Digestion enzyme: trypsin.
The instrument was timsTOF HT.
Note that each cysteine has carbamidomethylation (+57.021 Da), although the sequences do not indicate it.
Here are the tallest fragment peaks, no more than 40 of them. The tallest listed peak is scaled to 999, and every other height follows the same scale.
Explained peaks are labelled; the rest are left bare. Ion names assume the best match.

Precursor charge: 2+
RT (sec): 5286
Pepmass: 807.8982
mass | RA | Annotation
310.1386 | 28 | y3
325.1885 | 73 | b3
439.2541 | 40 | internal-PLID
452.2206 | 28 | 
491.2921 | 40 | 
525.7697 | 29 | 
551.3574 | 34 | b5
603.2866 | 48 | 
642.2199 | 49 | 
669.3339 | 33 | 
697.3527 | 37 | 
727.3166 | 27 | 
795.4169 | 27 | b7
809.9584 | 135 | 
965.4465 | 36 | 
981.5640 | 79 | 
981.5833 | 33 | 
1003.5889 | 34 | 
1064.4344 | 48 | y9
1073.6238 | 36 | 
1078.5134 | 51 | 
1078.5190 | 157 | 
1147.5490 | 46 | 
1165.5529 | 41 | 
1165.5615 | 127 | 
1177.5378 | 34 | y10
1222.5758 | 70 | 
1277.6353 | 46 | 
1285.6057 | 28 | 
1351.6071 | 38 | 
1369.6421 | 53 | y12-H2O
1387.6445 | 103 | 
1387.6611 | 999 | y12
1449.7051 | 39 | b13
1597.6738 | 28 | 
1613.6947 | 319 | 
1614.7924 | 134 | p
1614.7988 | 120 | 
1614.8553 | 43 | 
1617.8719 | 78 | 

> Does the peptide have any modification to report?
Nope.

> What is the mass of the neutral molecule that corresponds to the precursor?
A neutral mass of 1613.782 Da follows from (m/z − 1.00728) × 2.

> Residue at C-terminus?
F = phenylalanine.

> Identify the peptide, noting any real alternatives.
  NLPLIDEHEMLSGF: high

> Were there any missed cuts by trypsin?
It has none.

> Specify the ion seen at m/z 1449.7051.
The identity of the m/z 1449.7051 peak is b13: the first 13 residues (NLPLIDEHEMLSG), charge 1+.

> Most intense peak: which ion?
Peak m/z 1387.6611 -> y12: the last 12 residues (PLIDEHEMLSGF), charge 1+.

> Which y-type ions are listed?
y3, y9, y10 and y12.